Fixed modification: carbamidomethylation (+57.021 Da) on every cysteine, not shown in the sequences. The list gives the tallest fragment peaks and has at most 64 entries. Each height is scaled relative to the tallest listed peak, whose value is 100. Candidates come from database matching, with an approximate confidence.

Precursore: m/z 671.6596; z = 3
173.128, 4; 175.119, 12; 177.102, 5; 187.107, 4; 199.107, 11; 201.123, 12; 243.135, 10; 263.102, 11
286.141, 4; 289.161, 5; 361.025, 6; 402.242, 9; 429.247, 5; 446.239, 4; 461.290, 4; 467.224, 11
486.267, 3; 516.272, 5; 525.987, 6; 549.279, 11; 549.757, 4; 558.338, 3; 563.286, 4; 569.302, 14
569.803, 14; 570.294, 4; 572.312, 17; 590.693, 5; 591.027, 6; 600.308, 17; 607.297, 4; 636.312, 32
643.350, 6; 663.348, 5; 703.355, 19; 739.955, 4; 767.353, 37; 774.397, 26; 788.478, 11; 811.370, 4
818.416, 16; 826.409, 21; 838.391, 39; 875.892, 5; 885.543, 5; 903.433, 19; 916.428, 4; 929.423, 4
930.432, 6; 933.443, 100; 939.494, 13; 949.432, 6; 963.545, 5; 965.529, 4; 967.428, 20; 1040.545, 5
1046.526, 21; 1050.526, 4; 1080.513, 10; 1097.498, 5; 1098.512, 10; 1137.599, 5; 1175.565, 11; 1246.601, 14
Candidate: RLSENAFDLEAMSM[+15.9949]LNR
Estimated probability: 0.99
Calculated monoisotopic mass: 2011.9455 Da
Share of listed intensity explained: 64%
Bonds covered: 12 of 16
Observed mass: 2011.957 Da
Annotation: 173.128: int. LS-CO, 175.119: y1, 201.123: int. LS, 243.135: int. LE, 263.102: int. FD, 289.161: y2, 402.242: y3, 467.224: b8++, 486.267: b4, 549.279: y4, 572.312: a5, 600.308: b5, 636.312: y5, 703.355: y6-CH4SO, 767.353: y6, 818.416: b7, 838.391: y7, 903.433: y8-CH4SO, 933.443: b8, 949.432: y8-H2O, 967.428: y8, 1046.526: b9, 1080.513: y9, 1175.565: b10, 1246.601: b11

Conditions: Sample organism: Homo sapiens. Sample conditions: strain: HEK293T; material: cells. Digested with trypsin. Spectra were acquired by HCD fragmentation.